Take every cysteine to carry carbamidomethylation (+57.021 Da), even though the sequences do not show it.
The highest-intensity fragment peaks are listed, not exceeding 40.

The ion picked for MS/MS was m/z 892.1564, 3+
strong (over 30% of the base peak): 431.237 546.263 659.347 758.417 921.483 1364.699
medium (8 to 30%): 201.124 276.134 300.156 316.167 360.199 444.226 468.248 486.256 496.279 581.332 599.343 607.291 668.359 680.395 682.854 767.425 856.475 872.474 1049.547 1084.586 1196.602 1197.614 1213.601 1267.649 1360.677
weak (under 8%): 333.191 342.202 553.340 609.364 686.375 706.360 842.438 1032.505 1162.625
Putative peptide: LSLADVSVALDLLPAFQYVLDANAR
P(correct): 0.99
PTMs: none; Monoisotopic mass: 2673.4378 Da; Mass error: +3.6 ppm; Share of listed intensity explained: 86%; Backbone bonds with an ion: 15 of 24; Neutral mass: 2673.447 Da; Order taken from the database: L1-S2, L3-V6, V8-A9, L10-D11, N23-R25
What each peak is: 360.199 y3+, 431.237 y4+, 546.263 y5+, 659.347 y6+, 758.417 y7+, 921.483 y8+, 1049.547 y9+, 1196.602 y10+, 1267.649 y11+, 1364.699 y12+, 682.854 y12++, 201.124 b2+, 599.343 b6+, 686.375 b7+, 856.475 b9+, 1084.586 b11+, 1032.505 y9-NH3+, 581.332 b6-H2O+, 668.359 b7-H2O+, 767.425 b8-H2O+, 276.134 int(FQ), 300.156 int(LAD), 316.167 int(PAF), 342.202 int(LDL), 444.226 int(PAFQ), 607.291 int(PAFQY), 706.360 int(PAFQYV), 1197.614 y10+ iso1

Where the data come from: Proteins were proteolysed with trypsin. Ions fragmented via HCD.